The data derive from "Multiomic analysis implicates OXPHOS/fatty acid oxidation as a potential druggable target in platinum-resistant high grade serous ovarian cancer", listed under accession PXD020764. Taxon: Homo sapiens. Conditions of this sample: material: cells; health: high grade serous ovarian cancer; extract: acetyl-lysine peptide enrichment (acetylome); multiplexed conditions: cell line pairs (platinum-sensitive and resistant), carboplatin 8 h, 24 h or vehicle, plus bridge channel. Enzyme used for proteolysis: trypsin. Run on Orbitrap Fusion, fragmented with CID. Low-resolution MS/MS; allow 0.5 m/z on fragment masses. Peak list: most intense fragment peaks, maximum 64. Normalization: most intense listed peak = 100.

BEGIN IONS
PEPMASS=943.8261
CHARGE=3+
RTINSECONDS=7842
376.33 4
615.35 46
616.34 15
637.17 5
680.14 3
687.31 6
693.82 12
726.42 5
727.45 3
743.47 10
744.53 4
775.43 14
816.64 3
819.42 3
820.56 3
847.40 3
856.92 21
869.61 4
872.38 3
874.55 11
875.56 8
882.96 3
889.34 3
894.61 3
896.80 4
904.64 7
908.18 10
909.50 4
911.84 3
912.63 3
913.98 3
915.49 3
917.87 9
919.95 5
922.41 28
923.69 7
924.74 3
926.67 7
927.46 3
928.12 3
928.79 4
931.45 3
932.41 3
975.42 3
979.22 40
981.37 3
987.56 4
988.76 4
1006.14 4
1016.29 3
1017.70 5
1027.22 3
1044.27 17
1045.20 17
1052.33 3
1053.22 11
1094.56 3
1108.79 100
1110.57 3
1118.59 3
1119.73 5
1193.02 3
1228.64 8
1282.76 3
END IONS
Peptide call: (tmt)-QYVGAAHGMAGIYYMLMQPAAK(tmt)
Assignment confidence: 90%
Mods: a TMT 6/10/11-plex tag on the N-terminus and a TMT 6/10/11-plex tag on K22; Chemical formula: C123[13C]8H203N29[15N]2O32S3; Precursor error: -0.6 ppm; Source protein: LanC-like protein 2 (LANCL2, Q9NS86); Observed mass: 2828.456 Da
Assigned peaks:
615.35,y4
922.41,b15++
856.92,b14++
1044.27,b17++
616.34,y4 isotope
693.82,b12++
874.55,y6
743.47,y5
726.42,y5-NH3
987.56,y7
376.33,y1
1006.14,y16++
744.53,y5 isotope
819.42,b6
727.45,y5-NH3 isotope
1118.59,y8